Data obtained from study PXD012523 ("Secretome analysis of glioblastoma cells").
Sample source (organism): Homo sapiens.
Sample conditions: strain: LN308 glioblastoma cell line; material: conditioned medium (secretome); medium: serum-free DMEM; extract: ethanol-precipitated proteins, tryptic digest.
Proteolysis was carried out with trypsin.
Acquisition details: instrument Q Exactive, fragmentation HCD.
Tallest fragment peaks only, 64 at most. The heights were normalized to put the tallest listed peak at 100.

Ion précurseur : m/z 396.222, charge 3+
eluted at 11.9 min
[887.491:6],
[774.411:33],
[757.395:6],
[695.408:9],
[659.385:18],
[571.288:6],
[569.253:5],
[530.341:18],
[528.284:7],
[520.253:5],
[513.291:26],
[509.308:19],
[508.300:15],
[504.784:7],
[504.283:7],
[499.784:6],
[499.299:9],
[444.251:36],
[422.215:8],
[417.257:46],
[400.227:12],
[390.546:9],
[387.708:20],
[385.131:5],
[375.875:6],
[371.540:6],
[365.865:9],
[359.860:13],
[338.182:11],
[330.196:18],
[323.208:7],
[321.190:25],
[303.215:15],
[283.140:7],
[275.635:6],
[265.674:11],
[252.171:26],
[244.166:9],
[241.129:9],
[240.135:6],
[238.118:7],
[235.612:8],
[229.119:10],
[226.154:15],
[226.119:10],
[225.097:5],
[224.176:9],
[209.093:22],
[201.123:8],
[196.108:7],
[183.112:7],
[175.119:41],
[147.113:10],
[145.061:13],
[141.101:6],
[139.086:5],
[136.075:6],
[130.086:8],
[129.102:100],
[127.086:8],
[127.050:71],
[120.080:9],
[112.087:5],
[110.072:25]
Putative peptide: (cam)-NKLDELNKR 90%
Formula: C49H87N17O17
Calculated monoisotopic mass: 1185.6466 Da
Matched intensity: 39%
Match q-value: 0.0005
Protein: Autotaxin (ENPP2, Q13822)
Position in protein: 577-585
Protein's organism: Homo sapiens
Observed mass: 1185.644 Da
Annotation: y3 (417.257), y1 (175.119), y7 2+ (444.251), y6 (774.411), y5-H2O 2+ (321.190), y6 2+ (387.708), y4 (530.341), y5 (659.385), y5 2+ (330.196), y2 (303.215), y8 2+ (508.300), y3-NH3 (400.227), y4 2+ (265.674), precursor-NH3 3+ (390.546), y8-H2O 2+ (499.299), b2-NH3 (283.140), b4 (528.284), y8-NH3 2+ (499.784), y7 (887.491), y6-NH3 (757.395), imm. R-NH3 (112.087)